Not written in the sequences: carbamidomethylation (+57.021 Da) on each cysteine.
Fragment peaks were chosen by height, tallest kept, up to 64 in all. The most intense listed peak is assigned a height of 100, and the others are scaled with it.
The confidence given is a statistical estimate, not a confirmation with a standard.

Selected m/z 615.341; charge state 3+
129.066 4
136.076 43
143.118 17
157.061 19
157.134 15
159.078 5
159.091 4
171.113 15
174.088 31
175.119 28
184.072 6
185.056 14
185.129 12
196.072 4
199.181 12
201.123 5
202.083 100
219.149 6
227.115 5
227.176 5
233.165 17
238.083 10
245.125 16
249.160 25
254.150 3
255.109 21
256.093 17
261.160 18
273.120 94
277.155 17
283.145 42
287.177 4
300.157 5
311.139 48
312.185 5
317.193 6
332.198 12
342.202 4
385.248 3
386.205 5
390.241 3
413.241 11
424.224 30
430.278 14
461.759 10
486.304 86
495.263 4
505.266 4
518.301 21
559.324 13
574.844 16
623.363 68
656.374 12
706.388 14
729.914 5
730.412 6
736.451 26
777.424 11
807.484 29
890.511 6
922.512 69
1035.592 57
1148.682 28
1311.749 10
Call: NSALFYLLDAIHPTLR
Match probability: 99%
Modifications: none; Chemical formula: C86H134N22O23; Cleavages seen: 12 of 15; Precursor neutral mass: 1843.001 Da; Residues whose order the peaks leave open: N1-S2, P13-L15
Peaks accounted for: [(202.083, "b2"), (273.120, "b3"), (486.304, "y4"), (922.512, "b8"), (623.363, "y5"), (1035.592, "y9"), (311.139, "internal-FY"), (136.076, "imm(Y)"), (283.145, "internal-FY-CO"), (174.088, "a2"), (424.224, "internal-LFY"), (807.484, "y7"), (1148.682, "y10"), (175.119, "y1"), (736.451, "y6"), (249.160, "internal-YL-CO"), (255.109, "b3-H2O"), (518.301, "y9 2+"), (261.160, "internal-LF"), (277.155, "internal-YL"), (256.093, "b3-NH3"), (233.165, "internal-LF-CO"), (245.125, "a3"), (574.844, "y10 2+"), (157.134, "internal-AL-CO"), (185.056, "b2-NH3"), (185.129, "internal-AL"), (332.198, "internal-ALF"), (656.374, "y11 2+"), (199.181, "internal-LL-CO"), (413.241, "internal-LLDA"), (461.759, "y8 2+"), (1311.749, "y11"), (184.072, "b2-H2O"), (730.412, "y12 2+ 13C"), (729.914, "y12 2+"), (386.205, "b4"), (227.176, "internal-LL"), (159.078, "internal-SA"), (312.185, "y5 2+"), (300.157, "internal-LDA"), (342.202, "internal-LLD"), (505.266, "internal-YLLD"), (495.263, "internal-ALFY"), (390.241, "internal-YLL")]

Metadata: The sample comes from Paracoccus denitrificans PD1222. Sample details: strain: PD1222; material: cells; time: mid-exponential phase; extract: SDS lysate, tryptic peptides (SP3). Peptides were produced with trypsin as the protease. MS used: Q Exactive.